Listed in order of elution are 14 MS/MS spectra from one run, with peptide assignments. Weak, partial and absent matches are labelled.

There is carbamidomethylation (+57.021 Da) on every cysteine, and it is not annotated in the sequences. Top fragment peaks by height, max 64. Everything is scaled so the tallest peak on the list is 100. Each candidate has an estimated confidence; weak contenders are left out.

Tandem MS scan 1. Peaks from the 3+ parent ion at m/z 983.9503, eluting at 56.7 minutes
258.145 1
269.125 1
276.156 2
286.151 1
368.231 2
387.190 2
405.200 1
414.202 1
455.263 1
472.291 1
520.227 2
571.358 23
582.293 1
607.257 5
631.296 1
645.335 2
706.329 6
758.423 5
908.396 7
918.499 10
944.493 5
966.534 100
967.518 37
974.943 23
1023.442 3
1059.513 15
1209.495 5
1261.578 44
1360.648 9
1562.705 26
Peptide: no reliable match
Several fragments fit a peptide of similar m/z: ERPYVLGEDSDVSDEEK (2+), giving y2 = 276.156, b2 = 286.151, y3 = 405.200, y4 = 520.227, y5 = 607.257, b5 = 645.335, y6 = 706.329, b6 = 758.423, b9 = 1059.513, b11 = 1261.578, b14 = 1562.705

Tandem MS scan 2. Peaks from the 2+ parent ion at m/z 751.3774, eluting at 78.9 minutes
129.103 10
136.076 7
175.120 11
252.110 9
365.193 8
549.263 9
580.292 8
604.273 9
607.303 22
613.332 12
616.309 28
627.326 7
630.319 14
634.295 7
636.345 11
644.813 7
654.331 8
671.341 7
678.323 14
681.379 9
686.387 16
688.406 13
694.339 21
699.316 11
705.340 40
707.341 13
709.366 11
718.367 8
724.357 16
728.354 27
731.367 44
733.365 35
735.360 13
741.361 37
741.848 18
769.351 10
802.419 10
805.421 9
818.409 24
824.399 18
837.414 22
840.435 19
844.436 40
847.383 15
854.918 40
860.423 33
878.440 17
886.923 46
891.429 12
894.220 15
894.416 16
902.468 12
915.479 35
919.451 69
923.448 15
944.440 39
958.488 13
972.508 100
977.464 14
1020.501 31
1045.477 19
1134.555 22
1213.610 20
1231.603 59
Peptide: AAAGPGGTTLASWGER
Posterior probability: 95%
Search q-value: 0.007 | Protein: Uncharacterized protein (BN1205_067690, V4ZFI3) | Position in protein: 7-22
Annotated peaks: y1 = 175.120, y12-H2O++ = 607.303, y12++ = 616.309, y5 = 634.295, y13++ = 644.813, y14-H2O++ = 671.341, y6 = 705.340, y15-NH3++ = 707.341, y7 = 818.409, y8 = 919.451, y9 = 1020.501, y11 = 1134.555, y12-H2O = 1213.610, y12 = 1231.603

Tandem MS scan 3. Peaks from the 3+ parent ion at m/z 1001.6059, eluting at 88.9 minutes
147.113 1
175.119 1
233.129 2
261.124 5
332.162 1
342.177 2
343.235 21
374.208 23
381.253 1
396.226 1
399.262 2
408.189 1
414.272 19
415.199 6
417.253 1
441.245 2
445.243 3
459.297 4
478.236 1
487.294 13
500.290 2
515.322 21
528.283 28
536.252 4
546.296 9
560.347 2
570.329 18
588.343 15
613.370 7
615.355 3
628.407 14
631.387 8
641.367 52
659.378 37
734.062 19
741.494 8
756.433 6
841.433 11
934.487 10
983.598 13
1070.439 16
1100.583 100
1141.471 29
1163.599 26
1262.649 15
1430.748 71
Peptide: no reliable match

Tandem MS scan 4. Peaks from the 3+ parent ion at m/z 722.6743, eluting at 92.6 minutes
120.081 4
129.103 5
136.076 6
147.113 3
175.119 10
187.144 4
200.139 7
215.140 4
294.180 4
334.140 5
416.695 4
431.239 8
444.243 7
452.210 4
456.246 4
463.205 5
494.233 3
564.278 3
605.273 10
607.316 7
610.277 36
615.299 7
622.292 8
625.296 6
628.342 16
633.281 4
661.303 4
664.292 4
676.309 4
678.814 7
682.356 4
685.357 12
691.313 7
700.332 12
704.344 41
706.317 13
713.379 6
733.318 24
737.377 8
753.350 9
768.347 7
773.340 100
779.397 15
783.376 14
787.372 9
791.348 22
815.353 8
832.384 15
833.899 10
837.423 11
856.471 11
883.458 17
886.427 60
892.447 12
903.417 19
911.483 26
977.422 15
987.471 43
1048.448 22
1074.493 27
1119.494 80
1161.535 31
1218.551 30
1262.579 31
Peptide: unassigned
Several fragments fit a peptide of similar m/z: LTM[Oxidation]NEQVATSSTLYFQCR (3+), giving y1 = 175.119, b2 = 215.140, y3 = 463.205, y4 = 610.277, b6 = 733.318, y5 = 773.340, b7 = 832.384, y6 = 886.427, y7 = 987.471, y9 = 1161.535, y10 = 1262.579

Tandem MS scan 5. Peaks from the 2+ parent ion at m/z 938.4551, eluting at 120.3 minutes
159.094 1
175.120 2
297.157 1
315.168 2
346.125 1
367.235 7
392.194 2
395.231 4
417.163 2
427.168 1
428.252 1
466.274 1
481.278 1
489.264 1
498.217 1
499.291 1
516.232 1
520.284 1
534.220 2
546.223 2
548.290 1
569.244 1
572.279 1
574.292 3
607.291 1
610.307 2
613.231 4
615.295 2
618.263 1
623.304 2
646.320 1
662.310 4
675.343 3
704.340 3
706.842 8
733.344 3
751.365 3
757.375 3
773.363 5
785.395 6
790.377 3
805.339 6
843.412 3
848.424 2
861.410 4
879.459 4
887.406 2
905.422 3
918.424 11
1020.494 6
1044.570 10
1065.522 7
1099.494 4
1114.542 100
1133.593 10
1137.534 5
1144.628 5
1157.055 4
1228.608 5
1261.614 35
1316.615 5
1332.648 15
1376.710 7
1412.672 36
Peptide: VVSEEAFPVIGEEEGER
Posterior probability: 85%
Runners-up: something else [15%]
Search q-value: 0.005 | Protein: non-specific serine/threonine protein kinase (BN1205_069410, V4YXF7) | Position in protein: 1164-1180
Annotated peaks: y1 = 175.120, internal SEE = 346.125, internal PVIG = 367.235, internal SEEA = 417.163, b6 = 615.295, y7 = 805.339, y8 = 918.424, y10 = 1114.542, y11 = 1261.614, y12 = 1332.648

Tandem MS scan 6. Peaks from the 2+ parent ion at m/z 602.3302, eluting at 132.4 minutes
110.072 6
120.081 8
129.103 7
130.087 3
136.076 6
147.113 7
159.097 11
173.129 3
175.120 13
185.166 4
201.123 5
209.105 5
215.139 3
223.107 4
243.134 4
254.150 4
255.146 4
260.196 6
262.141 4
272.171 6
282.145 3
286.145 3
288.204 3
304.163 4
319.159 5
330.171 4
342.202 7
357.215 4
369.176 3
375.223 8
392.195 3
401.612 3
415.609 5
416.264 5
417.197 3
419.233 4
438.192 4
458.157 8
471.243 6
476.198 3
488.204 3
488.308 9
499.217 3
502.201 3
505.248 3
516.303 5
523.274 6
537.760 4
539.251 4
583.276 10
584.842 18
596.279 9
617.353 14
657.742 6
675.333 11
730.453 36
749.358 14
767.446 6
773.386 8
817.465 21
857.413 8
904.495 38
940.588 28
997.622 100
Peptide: EGLSSIELLDK
Posterior probability: 98%
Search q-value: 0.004
Annotated peaks: y1-H2O = 129.103, y1-NH3 = 130.087, y1 = 147.113, y2 = 262.141, b3-H2O = 282.145, internal LLD = 342.202, y3-H2O = 357.215, b4-H2O = 369.176, y3 = 375.223, internal SSIE = 417.197, internal ELLD = 471.243, y4 = 488.308, y5 = 617.353, y7 = 817.465, y8 = 904.495

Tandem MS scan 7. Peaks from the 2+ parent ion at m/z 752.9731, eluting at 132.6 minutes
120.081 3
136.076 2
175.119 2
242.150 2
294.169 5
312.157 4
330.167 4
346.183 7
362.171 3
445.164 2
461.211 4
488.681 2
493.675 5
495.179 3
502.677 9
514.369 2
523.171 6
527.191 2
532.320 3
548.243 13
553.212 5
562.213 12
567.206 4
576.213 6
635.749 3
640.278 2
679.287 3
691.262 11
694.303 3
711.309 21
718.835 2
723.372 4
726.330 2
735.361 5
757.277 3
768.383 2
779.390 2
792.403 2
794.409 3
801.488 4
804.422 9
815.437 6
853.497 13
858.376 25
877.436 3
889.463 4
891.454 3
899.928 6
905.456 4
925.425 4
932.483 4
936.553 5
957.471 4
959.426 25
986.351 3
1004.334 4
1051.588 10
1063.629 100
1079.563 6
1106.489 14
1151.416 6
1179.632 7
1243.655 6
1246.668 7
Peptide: not identified

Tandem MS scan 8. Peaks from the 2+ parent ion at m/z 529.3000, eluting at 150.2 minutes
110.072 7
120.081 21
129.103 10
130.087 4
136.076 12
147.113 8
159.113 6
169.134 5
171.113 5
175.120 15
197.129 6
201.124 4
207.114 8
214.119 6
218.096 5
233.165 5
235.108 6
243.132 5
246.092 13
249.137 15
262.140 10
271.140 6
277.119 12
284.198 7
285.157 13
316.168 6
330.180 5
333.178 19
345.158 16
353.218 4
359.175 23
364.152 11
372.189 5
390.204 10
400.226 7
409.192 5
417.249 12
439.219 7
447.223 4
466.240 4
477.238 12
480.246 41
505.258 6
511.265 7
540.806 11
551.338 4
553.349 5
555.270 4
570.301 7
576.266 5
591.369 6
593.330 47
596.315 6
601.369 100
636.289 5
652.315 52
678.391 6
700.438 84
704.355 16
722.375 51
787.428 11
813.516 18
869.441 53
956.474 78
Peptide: EDIVALIER
Posterior probability: 85%
Runners-up: something else [15%]
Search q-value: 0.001
Annotated peaks: y1 = 175.120, internal IVA = 284.198, y3 = 417.249, b4-H2O = 439.219, y5 = 601.369, y6 = 700.438, y7 = 813.516
Apparently also in the isolation window: VSFELFADK (2+), giving y1 = 147.113, y2 = 262.140, y3 = 333.178, y4 = 480.246, y5 = 593.330, y6 = 722.375, y7 = 869.441, y8 = 956.474

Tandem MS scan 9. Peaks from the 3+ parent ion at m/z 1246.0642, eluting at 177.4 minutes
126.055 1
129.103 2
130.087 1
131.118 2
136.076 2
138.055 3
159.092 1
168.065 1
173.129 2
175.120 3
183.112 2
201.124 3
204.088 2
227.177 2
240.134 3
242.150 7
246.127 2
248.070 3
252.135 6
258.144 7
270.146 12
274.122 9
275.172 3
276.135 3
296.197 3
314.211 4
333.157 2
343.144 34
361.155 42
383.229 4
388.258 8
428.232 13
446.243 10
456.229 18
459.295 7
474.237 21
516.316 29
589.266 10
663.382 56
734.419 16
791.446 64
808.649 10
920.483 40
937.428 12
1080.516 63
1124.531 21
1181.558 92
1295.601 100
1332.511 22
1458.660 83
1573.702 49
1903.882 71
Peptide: no reliable match
Several fragments fit a peptide of similar m/z: LCSLLDSEDYNTCEGAFGALQK (2+), giving b2 = 274.122, y2 = 275.172, b3 = 361.155, y3 = 388.258, y4 = 459.295, b4 = 474.237, y5 = 516.316, y6 = 663.382, y7 = 734.419, y8 = 791.446, y9 = 920.483, y10 = 1080.516, y11 = 1181.558, y12 = 1295.601, y13 = 1458.660, y14 = 1573.702

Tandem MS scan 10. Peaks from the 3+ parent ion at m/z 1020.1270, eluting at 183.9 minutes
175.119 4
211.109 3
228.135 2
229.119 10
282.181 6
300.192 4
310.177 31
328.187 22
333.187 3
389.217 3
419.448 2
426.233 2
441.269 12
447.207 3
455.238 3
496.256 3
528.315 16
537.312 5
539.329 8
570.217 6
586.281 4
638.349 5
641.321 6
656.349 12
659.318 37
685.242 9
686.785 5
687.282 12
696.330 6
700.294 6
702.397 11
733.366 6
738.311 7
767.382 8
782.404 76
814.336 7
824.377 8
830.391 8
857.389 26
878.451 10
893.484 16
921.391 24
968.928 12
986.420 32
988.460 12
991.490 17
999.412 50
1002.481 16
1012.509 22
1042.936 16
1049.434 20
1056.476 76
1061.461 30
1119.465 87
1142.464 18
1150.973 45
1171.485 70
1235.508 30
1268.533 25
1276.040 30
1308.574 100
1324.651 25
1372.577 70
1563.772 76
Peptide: no reliable match

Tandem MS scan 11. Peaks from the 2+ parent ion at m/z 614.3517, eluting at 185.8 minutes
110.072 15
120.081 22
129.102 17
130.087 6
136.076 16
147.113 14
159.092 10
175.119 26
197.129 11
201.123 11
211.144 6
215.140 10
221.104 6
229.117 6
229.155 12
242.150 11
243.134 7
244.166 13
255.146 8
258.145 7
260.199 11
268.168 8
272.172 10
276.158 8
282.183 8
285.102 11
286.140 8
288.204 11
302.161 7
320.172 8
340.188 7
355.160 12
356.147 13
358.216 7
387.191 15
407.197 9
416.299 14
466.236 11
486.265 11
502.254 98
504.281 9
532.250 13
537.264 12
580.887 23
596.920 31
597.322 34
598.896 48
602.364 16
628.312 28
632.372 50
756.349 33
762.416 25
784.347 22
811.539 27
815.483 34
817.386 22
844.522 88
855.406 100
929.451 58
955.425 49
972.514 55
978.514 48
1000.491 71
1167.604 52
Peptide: HM[Oxidation]VPFLNLLK
Posterior probability: 45%
Runners-up: something else [55%]
Annotated peaks: immonium H = 110.072, immonium F = 120.081, y1-H2O = 129.102, y1-NH3 = 130.087, y1 = 147.113, b2-CH4SO = 221.104, y2 = 260.199, b2 = 285.102, b3-CH4SO = 320.172, y7 = 844.522, b7 = 855.406

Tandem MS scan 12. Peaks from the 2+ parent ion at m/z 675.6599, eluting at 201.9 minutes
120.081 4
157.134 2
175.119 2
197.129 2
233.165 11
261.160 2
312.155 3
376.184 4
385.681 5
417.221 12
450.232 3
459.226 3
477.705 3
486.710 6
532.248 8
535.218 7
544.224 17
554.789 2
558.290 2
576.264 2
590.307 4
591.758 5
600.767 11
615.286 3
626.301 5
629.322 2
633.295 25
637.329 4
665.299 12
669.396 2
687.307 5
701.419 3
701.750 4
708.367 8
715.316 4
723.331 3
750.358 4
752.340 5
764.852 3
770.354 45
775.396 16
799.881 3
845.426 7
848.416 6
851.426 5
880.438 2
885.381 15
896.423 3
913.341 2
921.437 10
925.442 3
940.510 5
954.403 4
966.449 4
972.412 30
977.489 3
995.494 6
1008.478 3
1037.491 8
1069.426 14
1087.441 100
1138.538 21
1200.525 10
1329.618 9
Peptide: no reliable match
Several fragments fit a peptide of similar m/z: ITLPVDFVTADKFDENAK (3+), giving y5 = 576.264, y6 = 723.331, y7 = 851.426, y8 = 966.449, y9 = 1037.491, y10 = 1138.538

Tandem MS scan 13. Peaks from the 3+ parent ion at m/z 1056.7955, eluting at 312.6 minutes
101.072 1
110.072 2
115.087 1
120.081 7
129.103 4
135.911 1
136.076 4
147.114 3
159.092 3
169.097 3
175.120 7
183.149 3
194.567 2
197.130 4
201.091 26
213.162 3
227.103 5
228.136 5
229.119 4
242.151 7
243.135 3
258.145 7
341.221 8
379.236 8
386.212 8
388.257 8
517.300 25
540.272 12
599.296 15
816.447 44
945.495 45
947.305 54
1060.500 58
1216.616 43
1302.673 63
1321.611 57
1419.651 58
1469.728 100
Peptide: unassigned

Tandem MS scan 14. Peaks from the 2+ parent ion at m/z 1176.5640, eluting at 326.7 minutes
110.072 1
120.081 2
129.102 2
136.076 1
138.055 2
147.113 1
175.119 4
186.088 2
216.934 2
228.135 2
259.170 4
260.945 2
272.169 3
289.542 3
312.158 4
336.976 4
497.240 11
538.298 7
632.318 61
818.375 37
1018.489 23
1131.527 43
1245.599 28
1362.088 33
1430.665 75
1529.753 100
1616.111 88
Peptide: no reliable match

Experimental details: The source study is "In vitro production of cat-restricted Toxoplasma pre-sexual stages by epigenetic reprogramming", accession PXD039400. Species listed for the study: Homo sapiens and Toxoplasma gondii RH. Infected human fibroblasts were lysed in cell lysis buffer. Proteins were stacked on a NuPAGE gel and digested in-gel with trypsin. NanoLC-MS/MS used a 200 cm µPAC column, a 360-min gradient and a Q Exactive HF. Recorded for this sample: strain: RH AP2XII-1 mAID / AP2XI-2 mAID; material: infected human foreskin fibroblast cells; genotype: AP2XII-1 and AP2XI-2 conditional double knockdown (auxin-inducible degron); treatment: indole-3-acetic acid (AP2 depletion); time: 48 h; medium: DMEM with 10% fetal bovine serum. Proteolysis: trypsin. Acquired on Q Exactive HF.